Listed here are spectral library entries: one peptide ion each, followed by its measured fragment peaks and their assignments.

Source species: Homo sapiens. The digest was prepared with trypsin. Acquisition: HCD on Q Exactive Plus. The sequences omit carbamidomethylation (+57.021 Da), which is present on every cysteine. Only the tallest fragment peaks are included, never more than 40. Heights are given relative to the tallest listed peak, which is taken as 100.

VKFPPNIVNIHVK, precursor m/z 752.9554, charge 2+
1277.742/9.5[y11]  1130.671/38.7[y10]  1033.619/25.6[y9]  984.570/10.8  885.498/12.9  748.437/16.0  709.438/7.9[y6]  635.353/7.3[internal PPNIVN]
610.370/6.4[y5]  585.337/10.7  565.839/77.6[y10++]  517.314/12.4[y9++]  492.787/5.5  443.252/18.5  429.254/5.5  401.220/7.6
383.241/8.0[y3]  375.240/27.7[b3]  357.228/8.0[b3-H2O]  304.166/31.5  251.150/8.5[internal IH]  249.160/7.6  246.182/10.8[y2]  245.130/10.6[internal FP]
237.136/5.9[internal HV]  228.171/31.3[b2]  217.135/16.2[internal FP-CO]  215.140/5.5  212.103/8.3[internal PN]  211.144/6.0[b2-NH3]  201.123/5.8  185.165/16.7
183.150/9.0  175.119/11.9  147.113/16.7[y1]  144.081/5.5  136.076/19.8  130.087/11.1[y1-NH3]  129.103/100.0[y1-H2O]  120.081/17.5[imm(F)]
Chance of being right: 0.99